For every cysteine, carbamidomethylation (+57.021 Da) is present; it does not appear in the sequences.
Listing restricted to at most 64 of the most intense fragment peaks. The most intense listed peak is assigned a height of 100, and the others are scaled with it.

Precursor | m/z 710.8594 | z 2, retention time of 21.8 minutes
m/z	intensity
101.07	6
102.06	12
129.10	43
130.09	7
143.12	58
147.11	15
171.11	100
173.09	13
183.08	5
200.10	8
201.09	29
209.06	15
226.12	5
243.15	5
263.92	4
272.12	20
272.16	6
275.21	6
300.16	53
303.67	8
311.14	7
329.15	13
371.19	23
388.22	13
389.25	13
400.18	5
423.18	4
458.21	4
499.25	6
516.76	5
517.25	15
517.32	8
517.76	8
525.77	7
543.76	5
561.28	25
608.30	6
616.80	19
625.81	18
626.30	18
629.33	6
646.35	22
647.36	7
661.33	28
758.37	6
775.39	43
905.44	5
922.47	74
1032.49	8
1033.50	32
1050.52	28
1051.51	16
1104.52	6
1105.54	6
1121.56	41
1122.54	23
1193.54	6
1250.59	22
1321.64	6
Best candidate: VAEAQFEEQNKK
Match confidence: very strong, 99%
Could also be: n/a
PTMs: none
Share of listed intensity explained: 85%
Bonds covered: 11 of 11
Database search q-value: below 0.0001
Neutral mass: 1419.704 Da
Peak labels: b2+ at 171.11, y7+ at 922.47, a2+ at 143.12, b3+ at 300.16, y1-H2O+ at 129.10, y6+ at 775.39, y9+ at 1121.56, y8-NH3+ at 1033.50, int(AE) at 201.09, y11++ at 661.33, y8+ at 1050.52, y9++ at 561.28, b4+ at 371.19, y5+ at 646.35, y10+ at 1250.59, int(AEA) at 272.12, y10-H2O++ at 616.80, y10++ at 625.81, y1+ at 147.11, y8-NH3++ at 517.25, int(EAQ) at 329.15, y3+ at 389.25, int(AE-CO) at 173.09, imm E at 102.06, int(AQ) at 200.10, y4+ at 517.32, y8++ at 525.77, y1-NH3+ at 130.09, int(EAQ-H2O) at 311.14, y2+ at 275.21, y6-NH3+ at 758.37, imm Q at 101.07, y5-NH3+ at 629.33, a3+ at 272.16, y11+ at 1321.64, b5+ at 499.25, y9-NH3+ at 1104.52, y8-H2O++ at 516.76, int(NK) at 243.15, y7-NH3+ at 905.44, int(AEAQ) at 400.18, int(AE-H2O) at 183.08

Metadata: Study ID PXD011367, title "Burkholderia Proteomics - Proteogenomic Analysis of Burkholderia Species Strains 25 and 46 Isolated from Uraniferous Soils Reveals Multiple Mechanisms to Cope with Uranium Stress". The analysed material came from Burkholderia sp. H5.7(2011). Sample details: strain: SRS-46; genome: SAMN08567954; material: cells; treatment: uranyl nitrate; dose: 1000 µM uranium; time: 1 day; medium: 4 M medium with 0.04% yeast extract. Cleaved with trypsin. The measurements were made on Q Exactive.